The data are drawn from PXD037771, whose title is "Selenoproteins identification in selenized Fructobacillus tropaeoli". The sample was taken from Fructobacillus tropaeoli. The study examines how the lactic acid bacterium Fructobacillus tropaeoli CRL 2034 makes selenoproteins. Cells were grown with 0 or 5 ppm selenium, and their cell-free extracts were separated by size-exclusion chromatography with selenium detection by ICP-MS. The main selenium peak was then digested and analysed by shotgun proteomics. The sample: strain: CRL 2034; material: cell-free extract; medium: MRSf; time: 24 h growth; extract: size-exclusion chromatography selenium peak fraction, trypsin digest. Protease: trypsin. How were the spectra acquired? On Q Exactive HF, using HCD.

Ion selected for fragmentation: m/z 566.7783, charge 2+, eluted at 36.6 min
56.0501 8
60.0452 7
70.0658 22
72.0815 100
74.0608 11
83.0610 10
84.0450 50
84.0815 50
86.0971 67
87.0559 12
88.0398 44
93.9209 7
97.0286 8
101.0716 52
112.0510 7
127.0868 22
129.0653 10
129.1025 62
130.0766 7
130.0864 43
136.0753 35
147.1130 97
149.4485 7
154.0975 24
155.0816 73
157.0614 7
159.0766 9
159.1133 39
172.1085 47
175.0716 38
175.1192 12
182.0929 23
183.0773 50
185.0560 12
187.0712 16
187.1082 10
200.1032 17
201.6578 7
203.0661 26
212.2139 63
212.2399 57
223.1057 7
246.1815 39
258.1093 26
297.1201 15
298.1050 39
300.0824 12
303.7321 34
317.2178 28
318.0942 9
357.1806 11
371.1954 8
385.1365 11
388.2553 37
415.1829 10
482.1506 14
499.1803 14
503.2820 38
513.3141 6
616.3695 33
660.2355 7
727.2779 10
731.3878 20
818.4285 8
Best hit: QADSDIDAAVK
Confidence: very high
Modified residues: none
Calculated mass: 1131.5408 Da
Precursor error: +1.1 ppm
Explained intensity: 68%
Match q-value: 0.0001
Protein: Exopolysaccharide export protein/domain GumC/Wzc1 (GumC) (R53137_KAKDMLNK_00104, A0ABN9YNG7)
Neutral mass: 1131.542 Da
Assigned peaks:
60.0452	immonium S
72.0815	immonium V
84.0450	immonium Q-NH3
84.0815	immonium K-NH3
86.0971	immonium L/I
88.0398	immonium D
101.0716	a1
129.1025	y1-H2O
130.0864	y1-NH3
147.1130	y1
159.0766	int AD-CO
172.1085	a2
175.0716	int DS-CO
182.0929	b2-H2O
183.0773	b2-NH3
185.0560	int DS-H2O
187.0712	int AD
200.1032	b2
203.0661	int DS
246.1815	y2
258.1093	int DAA
297.1201	b3-H2O
298.1050	b3-NH3
300.0824	int DSD-H2O
317.2178	y3
318.0942	int DSD
371.1954	int IDAA
385.1365	b4-NH3
388.2553	y4
415.1829	int DIDA
499.1803	b5-H2O
503.2820	y5
616.3695	y6
731.3878	y7
818.4285	y8